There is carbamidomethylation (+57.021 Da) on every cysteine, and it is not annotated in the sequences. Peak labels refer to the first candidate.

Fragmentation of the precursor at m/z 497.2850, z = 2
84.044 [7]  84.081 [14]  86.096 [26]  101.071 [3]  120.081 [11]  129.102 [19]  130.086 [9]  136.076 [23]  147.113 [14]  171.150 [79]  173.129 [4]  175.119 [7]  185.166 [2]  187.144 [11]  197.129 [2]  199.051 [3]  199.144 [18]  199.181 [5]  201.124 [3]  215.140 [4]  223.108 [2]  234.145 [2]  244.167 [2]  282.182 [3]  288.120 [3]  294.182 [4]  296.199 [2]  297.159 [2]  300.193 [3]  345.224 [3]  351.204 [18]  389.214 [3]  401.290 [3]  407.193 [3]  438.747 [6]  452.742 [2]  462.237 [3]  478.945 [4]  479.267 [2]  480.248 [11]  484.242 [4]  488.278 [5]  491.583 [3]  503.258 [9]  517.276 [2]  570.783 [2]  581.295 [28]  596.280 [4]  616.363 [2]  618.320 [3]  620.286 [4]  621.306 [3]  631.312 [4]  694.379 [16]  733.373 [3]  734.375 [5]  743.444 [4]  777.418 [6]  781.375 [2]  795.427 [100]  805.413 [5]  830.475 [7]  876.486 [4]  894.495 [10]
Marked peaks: y1 = 147.113 | y2 = 294.182 | y3 = 351.204 | y4 = 480.248 | y5 = 581.295 | y6 = 694.379 | y7 = 795.427 | y8 = 894.495 | b2 = 199.144 | b3 = 300.193 | y1-H2O = 129.102 | y1-NH3 = 130.086 | y4-H2O = 462.237 | y7-H2O = 777.418 | y7-H2O++ = 389.214 | y8-H2O = 876.486 | y8-H2O++ = 438.747 | b3-H2O = 282.182 | a2 = 171.150 | p-H2O++ = 488.278 | int VT-CO = 173.129 | int TL-CO = 187.144 | int TL-H2O = 197.129 | int VT = 201.124 | int TL = 215.140 | int TEG = 288.120 | imm E-H2O = 84.044 | imm K-NH3 = 84.081 | imm L/I = 86.096 | imm F = 120.081
What it could be: {"VVTLTEGFK": "99%"}
Molecular formula: C46H76N10O14; Precursor error: +1.2 ppm; Matched intensity: 76%; Bond coverage: 8 of 8; Species: Pisum sativum; Precursor neutral mass: 992.555 Da

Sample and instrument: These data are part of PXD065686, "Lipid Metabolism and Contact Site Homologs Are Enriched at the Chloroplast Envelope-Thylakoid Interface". The material is from Lathyrus oleraceus. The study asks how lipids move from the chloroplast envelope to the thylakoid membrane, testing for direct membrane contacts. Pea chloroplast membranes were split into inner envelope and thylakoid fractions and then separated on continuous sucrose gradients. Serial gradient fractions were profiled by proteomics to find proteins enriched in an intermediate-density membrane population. The sample: material: chloroplast membrane fraction; extract: sucrose gradient membrane fraction, in-gel tryptic digest. Proteolytic enzyme: trypsin. MS used: Orbitrap Eclipse.